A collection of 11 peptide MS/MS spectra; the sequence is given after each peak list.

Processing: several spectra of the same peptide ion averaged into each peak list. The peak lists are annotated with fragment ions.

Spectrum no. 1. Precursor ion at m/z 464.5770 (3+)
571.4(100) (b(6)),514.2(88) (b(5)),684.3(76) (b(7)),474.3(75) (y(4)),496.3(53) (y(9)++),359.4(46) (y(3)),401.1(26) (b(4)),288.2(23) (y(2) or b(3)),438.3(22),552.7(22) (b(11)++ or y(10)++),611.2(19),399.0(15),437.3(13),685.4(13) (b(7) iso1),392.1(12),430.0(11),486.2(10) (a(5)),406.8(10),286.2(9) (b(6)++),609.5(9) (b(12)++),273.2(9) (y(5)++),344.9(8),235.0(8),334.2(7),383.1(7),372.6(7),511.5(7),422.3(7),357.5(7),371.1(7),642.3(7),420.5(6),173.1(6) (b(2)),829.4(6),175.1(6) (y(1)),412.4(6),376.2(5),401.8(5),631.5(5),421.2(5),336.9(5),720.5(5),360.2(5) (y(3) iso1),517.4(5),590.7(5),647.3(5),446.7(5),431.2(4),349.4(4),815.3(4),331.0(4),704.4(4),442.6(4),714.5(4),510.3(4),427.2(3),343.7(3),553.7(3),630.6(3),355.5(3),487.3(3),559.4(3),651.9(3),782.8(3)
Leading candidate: GDDLLGIYADAIR
Estimated probability: 0.99
Other possibilities: n/a
Theoretical neutral mass: 1390.7092 Da

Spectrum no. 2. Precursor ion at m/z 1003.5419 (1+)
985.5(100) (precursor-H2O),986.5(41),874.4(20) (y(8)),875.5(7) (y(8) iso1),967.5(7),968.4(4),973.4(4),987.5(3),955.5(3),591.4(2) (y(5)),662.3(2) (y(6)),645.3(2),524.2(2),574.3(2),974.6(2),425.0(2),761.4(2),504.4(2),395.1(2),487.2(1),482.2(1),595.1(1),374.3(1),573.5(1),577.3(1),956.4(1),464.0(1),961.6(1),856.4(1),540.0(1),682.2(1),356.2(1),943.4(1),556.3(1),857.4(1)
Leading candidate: ELVASLSER
Estimated probability: 0.99
Other possibilities: n/a
Theoretical neutral mass: 1002.5346 Da

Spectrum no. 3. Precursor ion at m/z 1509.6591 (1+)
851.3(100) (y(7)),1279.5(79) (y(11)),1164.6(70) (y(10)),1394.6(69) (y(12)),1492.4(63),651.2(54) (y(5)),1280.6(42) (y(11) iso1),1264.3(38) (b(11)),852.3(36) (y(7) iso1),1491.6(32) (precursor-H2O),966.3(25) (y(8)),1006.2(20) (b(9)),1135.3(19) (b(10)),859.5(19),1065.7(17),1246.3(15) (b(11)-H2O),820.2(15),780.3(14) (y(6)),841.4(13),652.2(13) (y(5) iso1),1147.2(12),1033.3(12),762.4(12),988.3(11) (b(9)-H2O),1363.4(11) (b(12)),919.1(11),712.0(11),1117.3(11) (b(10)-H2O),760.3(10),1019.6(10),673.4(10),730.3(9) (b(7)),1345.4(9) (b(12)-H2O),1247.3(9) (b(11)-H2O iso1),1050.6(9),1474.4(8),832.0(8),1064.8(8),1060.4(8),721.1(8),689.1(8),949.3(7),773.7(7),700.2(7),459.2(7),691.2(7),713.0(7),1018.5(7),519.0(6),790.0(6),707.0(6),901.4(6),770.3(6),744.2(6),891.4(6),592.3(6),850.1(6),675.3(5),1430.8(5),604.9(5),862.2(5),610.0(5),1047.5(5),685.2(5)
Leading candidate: DDDVVDAEFEEVK
Estimated probability: 0.99
Other possibilities: n/a
Theoretical neutral mass: 1508.6518 Da

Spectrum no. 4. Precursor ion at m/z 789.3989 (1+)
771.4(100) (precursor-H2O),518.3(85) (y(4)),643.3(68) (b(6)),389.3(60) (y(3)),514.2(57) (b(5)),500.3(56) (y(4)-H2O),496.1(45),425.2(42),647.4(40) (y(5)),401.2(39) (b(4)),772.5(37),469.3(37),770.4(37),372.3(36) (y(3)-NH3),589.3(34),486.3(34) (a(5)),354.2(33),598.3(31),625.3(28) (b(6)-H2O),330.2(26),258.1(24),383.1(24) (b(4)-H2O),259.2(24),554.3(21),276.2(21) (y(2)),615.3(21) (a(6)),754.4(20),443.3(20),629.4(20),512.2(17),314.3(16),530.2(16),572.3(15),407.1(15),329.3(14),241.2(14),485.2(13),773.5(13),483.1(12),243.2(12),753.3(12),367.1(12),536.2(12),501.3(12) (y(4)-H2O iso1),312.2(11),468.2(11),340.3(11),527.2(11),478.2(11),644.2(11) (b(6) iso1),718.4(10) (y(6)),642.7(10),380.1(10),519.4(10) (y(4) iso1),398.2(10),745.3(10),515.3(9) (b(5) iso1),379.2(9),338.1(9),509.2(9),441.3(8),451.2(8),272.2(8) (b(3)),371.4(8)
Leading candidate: AAEELEK
Estimated probability: 0.99
Other possibilities: n/a
Theoretical neutral mass: 788.3916 Da

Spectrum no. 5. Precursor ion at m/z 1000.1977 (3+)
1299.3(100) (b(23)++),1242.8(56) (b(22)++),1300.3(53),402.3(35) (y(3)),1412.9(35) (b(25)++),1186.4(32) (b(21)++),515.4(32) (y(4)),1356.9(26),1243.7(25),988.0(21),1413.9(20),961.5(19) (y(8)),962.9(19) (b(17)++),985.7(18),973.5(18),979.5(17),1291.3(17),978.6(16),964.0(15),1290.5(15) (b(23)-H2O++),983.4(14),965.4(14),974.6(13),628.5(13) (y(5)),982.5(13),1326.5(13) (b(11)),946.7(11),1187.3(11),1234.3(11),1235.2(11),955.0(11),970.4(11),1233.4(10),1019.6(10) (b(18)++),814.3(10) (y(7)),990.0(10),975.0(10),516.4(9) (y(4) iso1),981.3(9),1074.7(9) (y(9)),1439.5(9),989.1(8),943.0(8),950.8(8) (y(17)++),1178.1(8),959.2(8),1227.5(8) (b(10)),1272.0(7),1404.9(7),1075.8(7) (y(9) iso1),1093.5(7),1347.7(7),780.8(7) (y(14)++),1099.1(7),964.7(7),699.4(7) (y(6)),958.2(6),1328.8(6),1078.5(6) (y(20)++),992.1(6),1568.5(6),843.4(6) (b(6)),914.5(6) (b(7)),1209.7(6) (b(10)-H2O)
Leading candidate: FQQYYLANAQVLQTANAIFDALINIR
Estimated probability: 0.99
Other possibilities: n/a
Theoretical neutral mass: 2997.5712 Da

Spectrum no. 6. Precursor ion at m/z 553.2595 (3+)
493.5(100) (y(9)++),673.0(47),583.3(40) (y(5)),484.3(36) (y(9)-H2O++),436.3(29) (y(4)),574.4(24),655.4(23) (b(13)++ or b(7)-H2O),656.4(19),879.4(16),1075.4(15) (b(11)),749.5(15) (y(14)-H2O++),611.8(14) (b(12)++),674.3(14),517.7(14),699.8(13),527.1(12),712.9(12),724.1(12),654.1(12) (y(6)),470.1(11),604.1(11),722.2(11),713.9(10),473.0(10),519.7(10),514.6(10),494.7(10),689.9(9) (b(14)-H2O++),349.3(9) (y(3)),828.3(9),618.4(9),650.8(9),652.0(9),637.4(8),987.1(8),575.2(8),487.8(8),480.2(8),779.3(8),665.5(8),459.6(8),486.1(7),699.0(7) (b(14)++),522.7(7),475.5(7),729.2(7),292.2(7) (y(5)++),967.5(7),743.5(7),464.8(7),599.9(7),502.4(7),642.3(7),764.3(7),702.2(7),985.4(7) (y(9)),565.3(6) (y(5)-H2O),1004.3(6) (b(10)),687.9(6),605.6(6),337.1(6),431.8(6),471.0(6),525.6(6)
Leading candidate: AADGQMVPFSAFSSSR
Estimated probability: 0.90
Other possibilities: n/a
Theoretical neutral mass: 1656.7566 Da

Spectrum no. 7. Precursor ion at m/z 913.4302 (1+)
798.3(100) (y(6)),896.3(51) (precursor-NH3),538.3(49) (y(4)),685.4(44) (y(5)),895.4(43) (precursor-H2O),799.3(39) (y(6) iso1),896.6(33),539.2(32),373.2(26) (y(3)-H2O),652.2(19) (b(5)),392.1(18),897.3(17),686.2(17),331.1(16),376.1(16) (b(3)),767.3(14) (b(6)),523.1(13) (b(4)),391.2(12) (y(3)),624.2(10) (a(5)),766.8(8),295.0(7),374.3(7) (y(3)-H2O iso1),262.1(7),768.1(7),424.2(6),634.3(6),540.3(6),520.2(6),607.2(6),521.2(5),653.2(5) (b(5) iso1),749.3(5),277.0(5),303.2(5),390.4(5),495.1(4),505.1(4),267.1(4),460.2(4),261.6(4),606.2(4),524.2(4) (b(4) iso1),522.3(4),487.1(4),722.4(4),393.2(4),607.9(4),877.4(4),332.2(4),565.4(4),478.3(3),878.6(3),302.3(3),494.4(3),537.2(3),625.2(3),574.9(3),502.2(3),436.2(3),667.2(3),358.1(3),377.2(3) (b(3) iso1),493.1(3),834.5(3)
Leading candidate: DLFFEDK
Estimated probability: 0.99
Other possibilities: n/a
Theoretical neutral mass: 912.4229 Da

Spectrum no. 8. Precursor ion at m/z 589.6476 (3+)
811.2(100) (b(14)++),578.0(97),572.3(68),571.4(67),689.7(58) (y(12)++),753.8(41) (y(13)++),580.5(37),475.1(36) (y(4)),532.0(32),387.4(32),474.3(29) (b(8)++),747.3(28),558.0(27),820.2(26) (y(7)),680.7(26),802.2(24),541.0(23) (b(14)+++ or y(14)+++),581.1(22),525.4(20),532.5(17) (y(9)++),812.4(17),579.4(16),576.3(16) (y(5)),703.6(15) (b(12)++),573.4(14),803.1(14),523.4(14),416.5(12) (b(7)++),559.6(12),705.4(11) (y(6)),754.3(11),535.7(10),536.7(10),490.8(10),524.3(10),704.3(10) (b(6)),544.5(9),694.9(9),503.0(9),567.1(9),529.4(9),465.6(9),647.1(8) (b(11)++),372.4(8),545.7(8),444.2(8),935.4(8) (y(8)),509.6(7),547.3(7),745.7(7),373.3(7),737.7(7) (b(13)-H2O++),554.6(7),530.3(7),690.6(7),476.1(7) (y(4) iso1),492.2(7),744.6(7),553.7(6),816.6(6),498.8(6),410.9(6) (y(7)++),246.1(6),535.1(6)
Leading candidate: FNKGEKKDDETLSKK
Estimated probability: 0.99
Other possibilities: n/a
Theoretical neutral mass: 1765.9210 Da

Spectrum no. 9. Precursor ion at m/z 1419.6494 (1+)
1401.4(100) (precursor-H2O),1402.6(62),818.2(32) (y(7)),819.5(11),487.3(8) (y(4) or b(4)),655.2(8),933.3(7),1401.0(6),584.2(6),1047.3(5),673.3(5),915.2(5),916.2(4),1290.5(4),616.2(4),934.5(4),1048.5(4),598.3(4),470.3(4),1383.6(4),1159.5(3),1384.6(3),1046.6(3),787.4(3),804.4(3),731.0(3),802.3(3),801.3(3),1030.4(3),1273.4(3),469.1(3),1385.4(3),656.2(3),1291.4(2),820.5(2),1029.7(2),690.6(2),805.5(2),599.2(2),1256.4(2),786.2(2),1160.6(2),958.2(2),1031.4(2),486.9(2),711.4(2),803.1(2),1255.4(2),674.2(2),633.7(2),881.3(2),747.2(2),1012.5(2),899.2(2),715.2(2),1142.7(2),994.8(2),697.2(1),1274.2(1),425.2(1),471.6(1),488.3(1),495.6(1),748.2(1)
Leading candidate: EMLLDAMENPEK
Estimated probability: 0.98
Other possibilities: n/a
Theoretical neutral mass: 1418.6422 Da

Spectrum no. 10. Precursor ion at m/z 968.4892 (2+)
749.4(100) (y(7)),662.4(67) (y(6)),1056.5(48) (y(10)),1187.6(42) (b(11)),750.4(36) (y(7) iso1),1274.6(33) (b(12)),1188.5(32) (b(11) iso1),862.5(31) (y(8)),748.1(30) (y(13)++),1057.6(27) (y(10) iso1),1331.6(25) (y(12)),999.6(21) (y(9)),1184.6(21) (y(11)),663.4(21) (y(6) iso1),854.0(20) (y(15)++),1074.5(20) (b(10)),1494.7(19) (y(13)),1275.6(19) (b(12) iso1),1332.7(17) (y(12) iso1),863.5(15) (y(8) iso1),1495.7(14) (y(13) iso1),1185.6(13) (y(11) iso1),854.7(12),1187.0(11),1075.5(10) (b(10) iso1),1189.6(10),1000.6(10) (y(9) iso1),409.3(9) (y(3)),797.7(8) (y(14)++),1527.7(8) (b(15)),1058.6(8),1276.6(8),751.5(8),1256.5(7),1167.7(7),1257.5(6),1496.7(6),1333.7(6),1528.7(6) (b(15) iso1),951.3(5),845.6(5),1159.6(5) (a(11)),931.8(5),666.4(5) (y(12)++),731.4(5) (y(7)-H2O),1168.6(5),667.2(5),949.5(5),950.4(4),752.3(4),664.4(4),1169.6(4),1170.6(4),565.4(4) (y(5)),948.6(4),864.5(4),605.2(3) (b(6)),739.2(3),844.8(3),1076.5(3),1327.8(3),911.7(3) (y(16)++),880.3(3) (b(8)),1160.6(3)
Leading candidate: GGDLVYFQGHISPGVYAR
Estimated probability: 0.99
Other possibilities: n/a
Theoretical neutral mass: 1934.9639 Da

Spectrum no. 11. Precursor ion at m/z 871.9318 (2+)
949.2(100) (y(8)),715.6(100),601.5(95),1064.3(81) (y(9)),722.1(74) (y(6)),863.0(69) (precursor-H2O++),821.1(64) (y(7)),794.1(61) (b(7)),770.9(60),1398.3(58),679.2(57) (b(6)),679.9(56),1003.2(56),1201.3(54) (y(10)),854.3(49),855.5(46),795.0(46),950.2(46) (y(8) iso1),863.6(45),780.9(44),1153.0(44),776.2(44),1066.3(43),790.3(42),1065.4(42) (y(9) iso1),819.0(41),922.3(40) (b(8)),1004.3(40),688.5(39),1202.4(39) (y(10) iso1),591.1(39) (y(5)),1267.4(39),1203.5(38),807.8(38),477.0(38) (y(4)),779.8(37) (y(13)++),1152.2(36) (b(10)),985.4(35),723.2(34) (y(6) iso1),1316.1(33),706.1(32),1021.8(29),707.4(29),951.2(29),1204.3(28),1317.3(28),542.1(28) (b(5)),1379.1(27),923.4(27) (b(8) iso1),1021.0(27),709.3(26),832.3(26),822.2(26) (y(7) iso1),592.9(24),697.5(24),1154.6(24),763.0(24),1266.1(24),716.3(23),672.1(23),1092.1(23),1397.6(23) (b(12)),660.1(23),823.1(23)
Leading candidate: AIELDHDKVMNMQAK
Estimated probability: 0.99
Other possibilities: n/a
Theoretical neutral mass: 1741.8491 Da

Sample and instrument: The sample is from Escherichia coli. Fragmentation | CID. Expect fragment mass errors of up to 0.5 m/z.